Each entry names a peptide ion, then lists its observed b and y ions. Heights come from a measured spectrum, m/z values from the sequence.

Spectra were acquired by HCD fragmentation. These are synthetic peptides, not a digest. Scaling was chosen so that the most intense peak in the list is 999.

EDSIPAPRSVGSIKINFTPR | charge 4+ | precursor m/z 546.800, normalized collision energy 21
245.077 10 b2
332.109 20 b3
524.639 20 y14³⁺
548.318 20 y15³⁺
580.669 999 y16³⁺
618.363 10 y17³⁺
647.374 50 y18³⁺

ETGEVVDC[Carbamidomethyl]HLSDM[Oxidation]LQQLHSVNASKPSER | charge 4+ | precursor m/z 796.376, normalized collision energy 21
231.098 200 b2
818.393 200 y21³⁺
856.736 599 y22³⁺
889.759 999 y23³⁺
922.781 599 y24³⁺
984.803 799 y26³⁺

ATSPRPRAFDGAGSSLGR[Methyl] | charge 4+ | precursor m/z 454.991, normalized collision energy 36
173.092 150 b2
180.124 20 y3²⁺
189.135 290 y1
223.640 30 y4²⁺
246.156 959 y2
359.240 559 y3
383.720 50 b7²⁺
419.238 30 b8²⁺
446.272 470 y4
513.278 70 b5
533.304 140 y5
548.957 20 y16³⁺
550.286 979 b10²⁺
578.797 999 b11²⁺
590.326 180 y6
614.315 290 b12²⁺
642.826 420 b13²⁺
686.342 100 b14²⁺
718.384 30 y8
729.858 20 b15²⁺